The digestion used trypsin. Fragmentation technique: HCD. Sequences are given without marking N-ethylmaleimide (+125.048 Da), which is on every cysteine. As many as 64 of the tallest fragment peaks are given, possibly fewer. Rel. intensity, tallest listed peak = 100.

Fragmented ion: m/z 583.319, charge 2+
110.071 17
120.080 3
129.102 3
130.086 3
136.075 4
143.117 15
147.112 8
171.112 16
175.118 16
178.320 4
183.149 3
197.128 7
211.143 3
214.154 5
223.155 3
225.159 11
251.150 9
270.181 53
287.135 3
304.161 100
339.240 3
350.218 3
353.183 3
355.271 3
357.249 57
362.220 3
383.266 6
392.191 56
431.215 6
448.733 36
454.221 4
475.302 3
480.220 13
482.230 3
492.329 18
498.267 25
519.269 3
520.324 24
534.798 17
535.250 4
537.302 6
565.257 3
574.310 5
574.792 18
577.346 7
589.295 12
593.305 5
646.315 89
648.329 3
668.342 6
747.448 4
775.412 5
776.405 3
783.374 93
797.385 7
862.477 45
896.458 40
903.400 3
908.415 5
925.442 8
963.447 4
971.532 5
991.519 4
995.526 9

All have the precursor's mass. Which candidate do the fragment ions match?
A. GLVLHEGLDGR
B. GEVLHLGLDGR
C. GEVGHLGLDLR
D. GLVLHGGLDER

GLVLHGGLDER, candidate D.

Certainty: secure, 99%
Peak annotations: 110.071 -> imm H, 143.117 -> a2, 171.112 -> b2, 175.118 -> y1, 223.155 -> int LH-CO, 251.150 -> int LH, 270.181 -> b3, 287.135 -> y2-NH3, 304.161 -> y2, 350.218 -> int VLH, 355.271 -> a4, 383.266 -> b4, 392.191 -> y7++, 448.733 -> y8++, 492.329 -> a5, 498.267 -> y9++, 520.324 -> b5, 574.310 -> p-H2O++, 577.346 -> b6, 589.295 -> y5, 646.315 -> y6, 747.448 -> b8, 783.374 -> y7, 862.477 -> b9, 896.458 -> y8, 991.519 -> b10, 995.526 -> y9